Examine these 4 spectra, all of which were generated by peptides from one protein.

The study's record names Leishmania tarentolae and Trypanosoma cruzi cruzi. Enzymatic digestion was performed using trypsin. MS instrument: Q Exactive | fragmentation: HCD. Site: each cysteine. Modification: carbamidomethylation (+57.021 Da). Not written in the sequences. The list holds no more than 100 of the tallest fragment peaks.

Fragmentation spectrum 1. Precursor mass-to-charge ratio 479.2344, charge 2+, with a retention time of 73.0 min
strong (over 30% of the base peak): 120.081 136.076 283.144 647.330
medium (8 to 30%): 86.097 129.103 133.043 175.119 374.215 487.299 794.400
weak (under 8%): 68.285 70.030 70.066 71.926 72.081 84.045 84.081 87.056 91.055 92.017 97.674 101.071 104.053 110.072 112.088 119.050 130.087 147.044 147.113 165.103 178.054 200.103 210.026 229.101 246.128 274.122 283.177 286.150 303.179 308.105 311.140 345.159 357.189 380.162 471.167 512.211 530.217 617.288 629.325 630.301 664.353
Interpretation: YFCLAQR [0.99]
Ions assigned:
- imm(Q-NH3), 84.045
- imm(L/I), 86.097
- imm(Q), 101.071
- imm(R-NH3), 112.088
- imm(F), 120.081
- imm(C(cam)), 133.043
- imm(Y), 136.076
- y1+, 175.119
- internal-AQ, 200.103
- internal-CL-CO, 246.128
- internal-CL, 274.122
- a2+, 283.144
- y2-NH3+, 286.150
- y2+, 303.179
- internal-FC, 308.105
- b2+, 311.140
- internal-CLA, 345.159
- y3-NH3+, 357.189
- y3+, 374.215
- b3+, 471.167
- y4+, 487.299
- y5-NH3+, 630.301
- y5+, 647.330
- y6+, 794.400

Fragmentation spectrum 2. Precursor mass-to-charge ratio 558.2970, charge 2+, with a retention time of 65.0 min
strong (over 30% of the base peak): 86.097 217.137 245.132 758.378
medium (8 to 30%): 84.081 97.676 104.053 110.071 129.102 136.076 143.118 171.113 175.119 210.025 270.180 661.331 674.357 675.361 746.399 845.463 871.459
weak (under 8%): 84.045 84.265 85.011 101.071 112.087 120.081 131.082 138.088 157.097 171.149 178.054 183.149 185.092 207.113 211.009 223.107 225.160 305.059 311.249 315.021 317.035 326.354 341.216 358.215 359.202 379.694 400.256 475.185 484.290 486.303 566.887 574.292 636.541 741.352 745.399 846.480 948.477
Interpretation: MLLPSSQSPR [0.99]
Ions assigned:
- imm(Q-NH3), 84.045
- imm(L/I), 86.097
- imm(Q), 101.071
- imm(M), 104.053
- imm(R-NH3), 112.087
- internal-PS-CO, 157.097
- y1+, 175.119
- internal-PS, 185.092
- a2+, 217.137
- b2+, 245.132
- b3+, 358.215
- y3+, 359.202
- y7++, 379.694
- y5+, 574.292
- y6+, 661.331
- y7-NH3+, 741.352
- y7+, 758.378
- y8+, 871.459

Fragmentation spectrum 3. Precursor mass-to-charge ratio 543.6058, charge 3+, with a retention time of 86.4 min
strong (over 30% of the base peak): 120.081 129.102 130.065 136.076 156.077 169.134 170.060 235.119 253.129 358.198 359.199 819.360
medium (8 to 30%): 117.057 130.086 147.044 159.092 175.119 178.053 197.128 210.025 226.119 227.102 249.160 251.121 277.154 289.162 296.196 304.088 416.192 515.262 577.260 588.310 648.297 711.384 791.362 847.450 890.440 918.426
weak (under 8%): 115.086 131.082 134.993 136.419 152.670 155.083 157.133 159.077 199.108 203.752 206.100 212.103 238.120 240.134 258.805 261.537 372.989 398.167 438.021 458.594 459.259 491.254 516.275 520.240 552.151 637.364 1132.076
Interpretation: RTMMGANGVPVVYPH [0.99]
Ions assigned:
- imm(Y), 136.076
- y1+, 156.077
- y2-H2O+, 235.119
- y2+, 253.129
- internal-VPV, 296.196
- y3+, 416.192
- internal-PVVY, 459.259
- y9++, 491.254
- y4+, 515.262
- b4+, 520.240
- b5+, 577.260
- b6+, 648.297
- y6+, 711.384
- a8+, 791.362
- b8+, 819.360
- a9+, 890.440
- b9+, 918.426

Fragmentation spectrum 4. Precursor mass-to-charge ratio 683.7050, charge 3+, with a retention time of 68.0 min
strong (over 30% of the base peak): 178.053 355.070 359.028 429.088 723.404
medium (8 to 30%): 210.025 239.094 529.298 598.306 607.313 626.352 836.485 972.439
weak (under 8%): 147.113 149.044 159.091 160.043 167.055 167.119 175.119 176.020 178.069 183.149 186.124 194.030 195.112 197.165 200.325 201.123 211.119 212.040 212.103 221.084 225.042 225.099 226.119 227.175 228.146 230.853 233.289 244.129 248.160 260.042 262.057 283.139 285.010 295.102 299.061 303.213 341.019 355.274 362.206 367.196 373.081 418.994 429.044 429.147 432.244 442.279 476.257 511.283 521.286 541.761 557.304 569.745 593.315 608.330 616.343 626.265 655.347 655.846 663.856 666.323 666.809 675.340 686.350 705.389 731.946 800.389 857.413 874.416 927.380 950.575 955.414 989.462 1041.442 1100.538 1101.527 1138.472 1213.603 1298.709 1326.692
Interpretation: ARLTDENGDKILPPPPSTK [0.99]
Ions assigned:
- y1+, 147.113
- b2-NH3+, 211.119
- b2+, 228.146
- y2+, 248.160
- y7++, 362.206
- y4+, 432.244
- b4+, 442.279
- y5-H2O+, 511.283
- y5+, 529.298
- b10-H2O++, 541.761
- b5+, 557.304
- b11-H2O++, 598.306
- b11++, 607.313
- y6+, 626.352
- b12-NH3++, 655.347
- b12-NH3++ M+1, 655.846
- b12++, 663.856
- b6+, 686.350
- y7-H2O+, 705.389
- y7+, 723.404
- b7+, 800.389
- y8+, 836.485
- b8+, 857.413
- b9-NH3+, 955.414
- b9+, 972.439
- b10+, 1100.538
- a12+, 1298.709
- b12+, 1326.692

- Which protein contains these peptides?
  Phosphatidylethanolamine-binding protein (LtaPh_3218800, A0A640KQW7, Leishmania tarentolae).

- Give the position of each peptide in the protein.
  MLLPSSQSPR (179-188), ARLTDENGDKILPPPPSTK (231-249), YFCLAQR (414-420), RTMMGANGVPVVYPH (551-565).

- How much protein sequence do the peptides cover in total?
  The coverage comes to 51 of 565 residues, or 9%.